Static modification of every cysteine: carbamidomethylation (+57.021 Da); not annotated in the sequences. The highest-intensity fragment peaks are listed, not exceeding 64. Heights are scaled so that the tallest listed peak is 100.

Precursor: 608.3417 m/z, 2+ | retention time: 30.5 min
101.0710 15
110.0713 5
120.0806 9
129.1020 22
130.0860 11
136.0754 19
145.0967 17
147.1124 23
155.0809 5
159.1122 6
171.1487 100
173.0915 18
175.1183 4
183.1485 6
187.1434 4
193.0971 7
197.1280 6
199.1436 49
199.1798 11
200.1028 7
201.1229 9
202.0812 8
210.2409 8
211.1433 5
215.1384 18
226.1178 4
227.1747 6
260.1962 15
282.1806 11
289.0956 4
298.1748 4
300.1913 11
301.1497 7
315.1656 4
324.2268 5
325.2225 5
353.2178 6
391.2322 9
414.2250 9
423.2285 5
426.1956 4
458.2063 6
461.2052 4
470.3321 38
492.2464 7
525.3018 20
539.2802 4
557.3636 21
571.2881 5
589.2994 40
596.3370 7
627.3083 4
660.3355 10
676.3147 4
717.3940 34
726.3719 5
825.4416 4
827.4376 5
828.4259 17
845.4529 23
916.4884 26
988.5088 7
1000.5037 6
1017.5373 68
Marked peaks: 101.0710 (imm. Q), 129.1020 (y1-H2O+), 130.0860 (y1-NH3+), 145.0967 (internal-TA-CO), 147.1124 (y1+), 155.0809 (internal-TA-H2O), 171.1487 (a2+), 173.0915 (internal-TA), 183.1485 (internal-PI-CO), 199.1436 (b2+), 199.1798 (internal-II-CO), 200.1028 (internal-AQ), 201.1229 (internal-VT), 211.1433 (internal-PI), 227.1747 (internal-II), 260.1962 (y2+), 282.1806 (b3-H2O+), 289.0956 (internal-QC), 298.1748 (internal-SPI), 300.1913 (b3+), 301.1497 (internal-TAQ), 324.2268 (internal-PII), 353.2178 (b4-H2O+), 414.2250 (y7-H2O++), 423.2285 (y7++), 458.2063 (internal-CSPI), 470.3321 (y4+), 557.3636 (y5+), 717.3940 (y6+), 827.4376 (y7-H2O+), 828.4259 (y7-NH3+), 845.4529 (y7+), 916.4884 (y8+), 1000.5037 (y9-NH3+), 1017.5373 (y9+)
Assignment: VVTAQCSPIIK (almost certain)
Mods: only the fixed ones | Formula: C53H94N14O16S | Monoisotopic mass: 1214.6693 Da | Mass error: -0.4 ppm | Share of listed intensity explained: 72% | Bond coverage: 8 of 10 | Precursor neutral mass: 1214.669 Da | Peptide ends: one end was not made by the enzyme | Stretches of unproven order: P8-I9

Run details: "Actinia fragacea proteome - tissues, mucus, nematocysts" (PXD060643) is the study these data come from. The origin of the sample is Actinia fragacea. Recorded for this sample: material: nematocysts; extract: SDT buffer protein extract, trypsin digest. The protein sample was treated with trypsin for digestion. What were the spectra measured on? Q Exactive HF.